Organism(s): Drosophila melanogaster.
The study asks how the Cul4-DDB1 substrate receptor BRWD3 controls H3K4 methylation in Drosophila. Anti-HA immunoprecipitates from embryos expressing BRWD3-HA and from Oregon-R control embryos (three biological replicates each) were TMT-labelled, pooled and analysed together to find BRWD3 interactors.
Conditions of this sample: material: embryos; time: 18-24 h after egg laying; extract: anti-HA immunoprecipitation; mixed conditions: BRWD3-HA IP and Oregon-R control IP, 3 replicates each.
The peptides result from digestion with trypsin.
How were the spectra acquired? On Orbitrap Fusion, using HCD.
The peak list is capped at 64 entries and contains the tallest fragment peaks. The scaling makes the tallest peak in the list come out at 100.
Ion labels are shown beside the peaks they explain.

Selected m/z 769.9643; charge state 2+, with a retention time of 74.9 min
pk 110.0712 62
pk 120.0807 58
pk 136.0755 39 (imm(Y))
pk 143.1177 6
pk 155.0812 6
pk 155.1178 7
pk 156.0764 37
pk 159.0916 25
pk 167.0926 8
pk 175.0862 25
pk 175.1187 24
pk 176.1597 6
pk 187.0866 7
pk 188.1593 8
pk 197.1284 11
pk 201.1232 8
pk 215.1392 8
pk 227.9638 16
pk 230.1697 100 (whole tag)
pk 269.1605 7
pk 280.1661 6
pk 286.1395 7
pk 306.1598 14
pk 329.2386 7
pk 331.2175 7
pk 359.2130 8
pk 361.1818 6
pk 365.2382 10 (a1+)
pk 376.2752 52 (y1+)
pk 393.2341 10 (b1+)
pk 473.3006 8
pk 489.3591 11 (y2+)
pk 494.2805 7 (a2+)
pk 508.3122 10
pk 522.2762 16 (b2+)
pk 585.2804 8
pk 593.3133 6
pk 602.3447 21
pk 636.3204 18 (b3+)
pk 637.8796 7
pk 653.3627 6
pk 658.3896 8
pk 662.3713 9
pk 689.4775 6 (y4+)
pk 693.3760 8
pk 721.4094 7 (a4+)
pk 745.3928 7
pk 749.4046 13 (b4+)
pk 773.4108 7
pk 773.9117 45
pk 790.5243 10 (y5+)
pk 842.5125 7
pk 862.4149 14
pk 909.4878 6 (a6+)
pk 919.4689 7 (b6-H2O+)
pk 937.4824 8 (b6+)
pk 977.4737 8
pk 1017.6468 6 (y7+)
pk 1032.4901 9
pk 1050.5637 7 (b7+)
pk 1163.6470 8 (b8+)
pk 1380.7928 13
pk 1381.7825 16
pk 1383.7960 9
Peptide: (tmt)-YENLTSIIK(tmt) (confidence 99%)
Modifications: a TMT 6/10/11-plex tag on the N-terminus and a TMT 6/10/11-plex tag on K9
Elemental formula: C65[13C]8H121N13[15N]2O20
Intensity explained: 36%
Bonds covered: 8 of 8
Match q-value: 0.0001
Protein match: Eukaryotic translation initiation factor 3 subunit C (eIF3c, A1ZAX1)
Protein positions: 52-60
Protein's organism: Drosophila melanogaster
Neutral mass: 1537.914 Da